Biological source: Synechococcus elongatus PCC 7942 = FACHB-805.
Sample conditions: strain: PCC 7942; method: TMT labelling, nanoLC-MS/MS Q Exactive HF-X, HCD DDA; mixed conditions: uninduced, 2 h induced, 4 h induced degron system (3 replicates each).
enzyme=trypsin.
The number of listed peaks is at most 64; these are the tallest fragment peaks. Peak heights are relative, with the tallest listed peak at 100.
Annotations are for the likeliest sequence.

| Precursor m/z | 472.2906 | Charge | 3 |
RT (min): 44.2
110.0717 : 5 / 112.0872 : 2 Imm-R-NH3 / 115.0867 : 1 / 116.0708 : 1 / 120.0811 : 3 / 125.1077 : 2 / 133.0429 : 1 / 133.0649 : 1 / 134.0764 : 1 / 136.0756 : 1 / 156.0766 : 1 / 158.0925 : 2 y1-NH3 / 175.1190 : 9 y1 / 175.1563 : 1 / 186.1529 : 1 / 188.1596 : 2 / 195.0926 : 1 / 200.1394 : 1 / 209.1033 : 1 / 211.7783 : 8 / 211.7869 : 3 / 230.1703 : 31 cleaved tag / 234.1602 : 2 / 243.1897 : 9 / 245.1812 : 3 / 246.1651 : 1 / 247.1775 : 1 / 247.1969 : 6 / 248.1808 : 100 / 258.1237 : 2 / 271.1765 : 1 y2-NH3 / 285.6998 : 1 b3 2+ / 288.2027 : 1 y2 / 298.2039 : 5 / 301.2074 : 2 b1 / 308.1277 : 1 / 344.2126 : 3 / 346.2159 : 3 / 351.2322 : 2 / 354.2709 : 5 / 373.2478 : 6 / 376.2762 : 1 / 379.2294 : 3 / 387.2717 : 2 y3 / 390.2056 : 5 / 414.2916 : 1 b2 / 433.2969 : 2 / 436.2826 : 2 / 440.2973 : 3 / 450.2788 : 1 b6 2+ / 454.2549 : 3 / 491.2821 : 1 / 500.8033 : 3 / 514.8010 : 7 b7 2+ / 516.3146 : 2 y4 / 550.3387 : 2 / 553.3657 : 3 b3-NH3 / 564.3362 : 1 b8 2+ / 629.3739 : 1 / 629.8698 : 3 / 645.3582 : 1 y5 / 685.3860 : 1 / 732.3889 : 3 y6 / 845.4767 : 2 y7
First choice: [TMT6plex]-ALRLSEEVLR [very likely]
Formula: C59[13C]4H112N17[15N]O18 | Precursor mass error: -0.5 ppm | Share of listed intensity explained: 25% | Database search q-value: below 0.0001 | Neutral mass: 1413.850 Da | Residues whose order the peaks leave open: none